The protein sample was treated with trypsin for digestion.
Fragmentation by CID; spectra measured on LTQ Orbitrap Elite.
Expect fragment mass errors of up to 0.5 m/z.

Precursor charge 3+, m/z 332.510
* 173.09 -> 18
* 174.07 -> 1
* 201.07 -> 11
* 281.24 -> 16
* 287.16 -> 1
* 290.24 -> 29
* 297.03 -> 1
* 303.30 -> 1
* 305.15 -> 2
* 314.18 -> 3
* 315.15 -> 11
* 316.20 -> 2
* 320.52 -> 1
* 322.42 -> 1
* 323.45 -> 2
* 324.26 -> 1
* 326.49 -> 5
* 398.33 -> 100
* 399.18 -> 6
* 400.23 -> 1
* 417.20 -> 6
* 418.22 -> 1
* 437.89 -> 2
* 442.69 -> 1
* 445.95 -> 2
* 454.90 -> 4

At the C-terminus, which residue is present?
Arginine, i.e. R.

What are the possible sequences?
1) SLTDEKFR, 95%

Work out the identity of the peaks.
290.24 [y4(2+)], 398.33 [y6(2+) +TD], 454.90 [y7(2+) +L], 201.07 [b2 +SL], 417.20 [b4 +TD], 281.24 [y4-H2O(2+)], 173.09 [a2], 418.22 [b4 M+1]

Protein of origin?
DUF4132 domain-containing protein (KRQ00_003468, A0A9P3WVS3), residues 292 to 299 (other genes whose proteins hold it: 6).

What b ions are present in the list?
b2 and b4.

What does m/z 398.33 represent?
You are looking at y6(2+) at m/z 398.33, which corresponds to the last 6 residues (TDEKFR), charge 2+.

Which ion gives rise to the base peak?
Peak m/z 398.33 -> y6(2+): the last 6 residues (TDEKFR), charge 2+.